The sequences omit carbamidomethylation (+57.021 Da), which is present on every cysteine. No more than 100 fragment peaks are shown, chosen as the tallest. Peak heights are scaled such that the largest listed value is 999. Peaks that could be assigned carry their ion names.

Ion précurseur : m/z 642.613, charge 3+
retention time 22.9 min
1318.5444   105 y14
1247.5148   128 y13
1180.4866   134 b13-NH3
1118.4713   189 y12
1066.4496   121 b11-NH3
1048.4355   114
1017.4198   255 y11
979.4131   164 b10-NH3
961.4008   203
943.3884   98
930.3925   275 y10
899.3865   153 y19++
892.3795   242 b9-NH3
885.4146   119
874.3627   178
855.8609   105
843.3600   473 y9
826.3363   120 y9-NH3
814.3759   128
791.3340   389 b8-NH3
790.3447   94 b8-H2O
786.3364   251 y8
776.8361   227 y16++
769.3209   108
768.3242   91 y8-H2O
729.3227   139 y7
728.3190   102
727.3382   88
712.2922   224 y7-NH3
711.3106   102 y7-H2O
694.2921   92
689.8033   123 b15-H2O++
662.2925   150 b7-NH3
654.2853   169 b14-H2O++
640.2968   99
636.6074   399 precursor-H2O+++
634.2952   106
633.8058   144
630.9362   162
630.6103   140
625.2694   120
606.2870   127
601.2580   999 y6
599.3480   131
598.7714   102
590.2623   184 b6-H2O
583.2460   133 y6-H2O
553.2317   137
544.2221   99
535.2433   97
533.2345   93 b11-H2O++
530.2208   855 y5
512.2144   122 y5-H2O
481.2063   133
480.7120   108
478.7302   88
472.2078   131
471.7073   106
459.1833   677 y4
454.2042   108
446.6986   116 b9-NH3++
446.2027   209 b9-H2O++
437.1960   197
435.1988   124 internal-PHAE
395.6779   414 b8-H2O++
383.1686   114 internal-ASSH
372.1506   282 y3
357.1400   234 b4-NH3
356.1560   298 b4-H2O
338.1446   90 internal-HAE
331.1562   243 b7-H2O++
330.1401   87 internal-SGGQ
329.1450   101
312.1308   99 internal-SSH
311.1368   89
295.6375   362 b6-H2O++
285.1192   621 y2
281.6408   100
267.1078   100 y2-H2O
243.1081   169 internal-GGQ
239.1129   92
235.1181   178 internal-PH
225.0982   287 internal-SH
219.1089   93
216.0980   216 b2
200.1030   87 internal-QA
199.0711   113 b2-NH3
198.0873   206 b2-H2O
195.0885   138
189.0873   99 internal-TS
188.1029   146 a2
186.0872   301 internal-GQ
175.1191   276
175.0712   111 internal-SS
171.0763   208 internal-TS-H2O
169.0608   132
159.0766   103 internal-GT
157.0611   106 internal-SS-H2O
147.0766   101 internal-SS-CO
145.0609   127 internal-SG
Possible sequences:
- QSGTPHAETSSGGQAASSHE (confidence 99%)
PTMs: none; Monoisotopic mass: 1924.8147 Da; Intensity explained: 75%; Bond coverage: 16 of 19; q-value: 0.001; Source protein: Filaggrin (FLG, P20930); Location: 1004-1023; Observed mass: 1924.817 Da; Cleavage: one end was not made by the enzyme; Order not fixed by the main ion series: G3-T4, P5-H6, H19-E20

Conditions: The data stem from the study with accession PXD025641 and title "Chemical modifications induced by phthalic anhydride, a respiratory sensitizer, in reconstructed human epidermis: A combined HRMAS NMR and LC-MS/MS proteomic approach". Material from Homo sapiens was analysed. Recorded for this sample: material: reconstructed human epidermis. enzyme=trypsin. Measurements were performed with Q Exactive HF as the instrument.